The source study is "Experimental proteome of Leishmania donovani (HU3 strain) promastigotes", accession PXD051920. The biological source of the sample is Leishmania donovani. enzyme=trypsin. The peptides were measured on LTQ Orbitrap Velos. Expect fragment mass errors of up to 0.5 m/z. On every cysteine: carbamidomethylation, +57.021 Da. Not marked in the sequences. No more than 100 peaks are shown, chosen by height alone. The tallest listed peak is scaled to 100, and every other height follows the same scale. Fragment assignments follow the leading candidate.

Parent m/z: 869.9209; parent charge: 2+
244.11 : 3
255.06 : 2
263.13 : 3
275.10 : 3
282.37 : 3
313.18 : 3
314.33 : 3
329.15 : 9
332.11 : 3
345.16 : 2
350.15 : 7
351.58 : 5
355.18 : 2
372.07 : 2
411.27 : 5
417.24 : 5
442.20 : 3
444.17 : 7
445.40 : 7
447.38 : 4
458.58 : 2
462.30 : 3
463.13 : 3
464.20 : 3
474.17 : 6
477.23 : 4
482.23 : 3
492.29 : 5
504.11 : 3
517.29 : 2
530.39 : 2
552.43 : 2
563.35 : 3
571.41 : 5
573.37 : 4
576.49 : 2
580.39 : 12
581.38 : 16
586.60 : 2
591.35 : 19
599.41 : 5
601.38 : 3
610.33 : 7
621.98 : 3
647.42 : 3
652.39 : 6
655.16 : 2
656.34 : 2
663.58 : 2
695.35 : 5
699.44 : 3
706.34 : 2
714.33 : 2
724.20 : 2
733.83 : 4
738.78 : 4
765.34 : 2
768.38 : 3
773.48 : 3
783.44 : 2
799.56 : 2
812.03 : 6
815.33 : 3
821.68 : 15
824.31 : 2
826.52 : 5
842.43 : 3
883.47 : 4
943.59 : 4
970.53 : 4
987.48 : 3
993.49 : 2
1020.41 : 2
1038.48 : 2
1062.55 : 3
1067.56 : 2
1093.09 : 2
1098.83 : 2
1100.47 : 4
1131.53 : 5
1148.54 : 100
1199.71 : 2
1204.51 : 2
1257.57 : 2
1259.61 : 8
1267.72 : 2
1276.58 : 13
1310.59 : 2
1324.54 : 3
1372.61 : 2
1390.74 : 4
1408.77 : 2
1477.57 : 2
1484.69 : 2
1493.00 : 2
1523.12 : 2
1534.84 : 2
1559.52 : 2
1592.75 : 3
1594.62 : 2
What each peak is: y10 1148.54, b5 591.35, y11 1276.58, y11-NH3 1259.61, b3 350.15, y12^2 695.35, y10-NH3 1131.53, y3 447.38, b5-H2O 573.37, b3-H2O 332.11, a5 563.35, b2 263.13, b14 1592.75, b9-H2O 987.48, y5 647.42
Best hit: YVSLQPSTESAENWK - 99%
Mods: none | Calculated monoisotopic mass: 1737.8210 Da | Precursor mass error: +3.6 ppm | Observed mass: 1737.827 Da